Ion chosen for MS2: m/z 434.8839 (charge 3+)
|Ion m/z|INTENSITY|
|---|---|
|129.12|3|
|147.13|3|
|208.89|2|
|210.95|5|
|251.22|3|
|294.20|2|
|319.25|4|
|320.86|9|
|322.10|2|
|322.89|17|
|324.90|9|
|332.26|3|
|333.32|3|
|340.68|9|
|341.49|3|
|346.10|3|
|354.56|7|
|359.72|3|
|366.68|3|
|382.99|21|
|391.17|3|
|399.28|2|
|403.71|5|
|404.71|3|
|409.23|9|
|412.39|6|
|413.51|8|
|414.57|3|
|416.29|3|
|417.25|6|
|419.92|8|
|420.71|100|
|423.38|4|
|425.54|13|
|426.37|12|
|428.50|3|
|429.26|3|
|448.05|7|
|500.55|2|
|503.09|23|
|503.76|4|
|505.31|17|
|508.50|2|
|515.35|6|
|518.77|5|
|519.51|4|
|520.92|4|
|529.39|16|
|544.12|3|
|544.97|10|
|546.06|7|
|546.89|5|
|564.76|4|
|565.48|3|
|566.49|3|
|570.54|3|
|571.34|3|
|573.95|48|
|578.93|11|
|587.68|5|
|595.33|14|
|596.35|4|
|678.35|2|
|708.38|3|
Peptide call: (carb)-LHNYHWYVK
Assignment confidence: 90%
Elemental formula: C63H83N17O14; Calculated mass: 1301.6305 Da; Error: -0.5 ppm; Matched intensity: 28%; Cleavages seen: 6 of 8; Source protein: General stress protein 20U (dps, P80879); Position in protein: 23-31; Measured neutral mass: 1301.630 Da; Residues the ladder does not order: N3-H5
Fragment ions: y1 147.13, b2 294.20, y8³⁺ 382.99, y3 409.23, y7²⁺ 505.31, b7²⁺ 529.39, y8²⁺ 573.95, b8²⁺ 578.93, y4 595.33, y4 M+1 596.35, b5 708.38

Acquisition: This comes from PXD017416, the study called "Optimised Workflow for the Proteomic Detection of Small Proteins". The analysed material came from Bacillus subtilis subsp. subtilis str. 168. Sample conditions: strain: 168 trp+; material: cells; extract: Lys-C digest; method: LTQ Orbitrap Elite, CID. Precursor fragmentation: CID. MS2 resolution: low (0.5 m/z tolerance).